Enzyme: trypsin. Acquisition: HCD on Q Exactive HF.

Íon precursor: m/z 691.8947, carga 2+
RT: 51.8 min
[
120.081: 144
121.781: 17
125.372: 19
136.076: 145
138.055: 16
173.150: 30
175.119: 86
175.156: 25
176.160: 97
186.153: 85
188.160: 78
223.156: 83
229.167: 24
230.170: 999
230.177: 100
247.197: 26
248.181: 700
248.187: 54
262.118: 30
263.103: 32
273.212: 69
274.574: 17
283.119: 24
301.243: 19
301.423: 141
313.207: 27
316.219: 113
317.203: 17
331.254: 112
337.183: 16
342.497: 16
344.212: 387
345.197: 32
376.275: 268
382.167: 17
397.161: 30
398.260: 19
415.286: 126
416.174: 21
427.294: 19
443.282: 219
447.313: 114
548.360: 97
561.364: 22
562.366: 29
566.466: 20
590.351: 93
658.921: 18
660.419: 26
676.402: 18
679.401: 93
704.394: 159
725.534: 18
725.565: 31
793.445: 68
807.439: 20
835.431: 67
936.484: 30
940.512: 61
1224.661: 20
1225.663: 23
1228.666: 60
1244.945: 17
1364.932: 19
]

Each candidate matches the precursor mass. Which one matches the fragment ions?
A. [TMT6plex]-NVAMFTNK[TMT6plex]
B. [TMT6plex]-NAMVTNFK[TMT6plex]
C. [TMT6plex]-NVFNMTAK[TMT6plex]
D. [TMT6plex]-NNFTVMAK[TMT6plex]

C - [TMT6plex]-NVFNMTAK[TMT6plex].

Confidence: 90%
Fragment assignments: imm. F (120.081), whole tag (230.170), a1 (316.219), b1 (344.212), y1 (376.275), a2 (415.286), b2 (443.282), y2 (447.313), y3 (548.360), b3 (590.351), a4 (676.402), y4 (679.401), b4 (704.394), y5 (793.445), a5 (807.439), b5 (835.431), b6 (936.484), y6 (940.512)